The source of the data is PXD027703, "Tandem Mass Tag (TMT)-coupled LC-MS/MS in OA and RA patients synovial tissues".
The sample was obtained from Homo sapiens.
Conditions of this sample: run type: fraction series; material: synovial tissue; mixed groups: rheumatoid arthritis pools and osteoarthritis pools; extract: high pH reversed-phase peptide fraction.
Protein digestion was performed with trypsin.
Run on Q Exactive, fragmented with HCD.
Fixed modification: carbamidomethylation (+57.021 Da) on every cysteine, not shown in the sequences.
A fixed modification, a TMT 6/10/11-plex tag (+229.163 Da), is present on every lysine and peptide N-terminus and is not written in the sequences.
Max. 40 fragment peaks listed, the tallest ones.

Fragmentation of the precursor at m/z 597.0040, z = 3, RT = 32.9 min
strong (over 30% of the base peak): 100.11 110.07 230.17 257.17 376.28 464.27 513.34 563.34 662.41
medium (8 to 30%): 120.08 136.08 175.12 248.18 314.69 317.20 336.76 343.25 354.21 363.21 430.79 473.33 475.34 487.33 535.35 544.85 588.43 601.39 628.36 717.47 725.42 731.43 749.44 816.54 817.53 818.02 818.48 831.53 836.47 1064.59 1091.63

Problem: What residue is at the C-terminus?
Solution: Lysine, written K.

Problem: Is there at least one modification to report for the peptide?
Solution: No.

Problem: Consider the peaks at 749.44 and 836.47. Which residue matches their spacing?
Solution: Delta = 87.03; match: serine (S) (residue mass 87.03).

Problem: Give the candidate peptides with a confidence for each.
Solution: SFVVSSLDPDHK (0.99)

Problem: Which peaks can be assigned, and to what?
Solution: 110.07 = imm. H; 120.08 = imm. F; 230.17 = whole tag; 257.17 = y2^2+; 314.69 = y3^2+; 317.20 = b1; 354.21 = y4-18^2+; 363.21 = y4^2+; 376.28 = y1; 464.27 = b2; 513.34 = y2; 535.35 = a3; 563.34 = b3; 628.36 = y3; 662.41 = b4; 725.42 = y4; 731.43 = b5-18; 749.44 = b5; 836.47 = b6; 1064.59 = b8

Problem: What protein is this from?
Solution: Tenascin-X (TNXB, P22105), residues 1211 to 1222.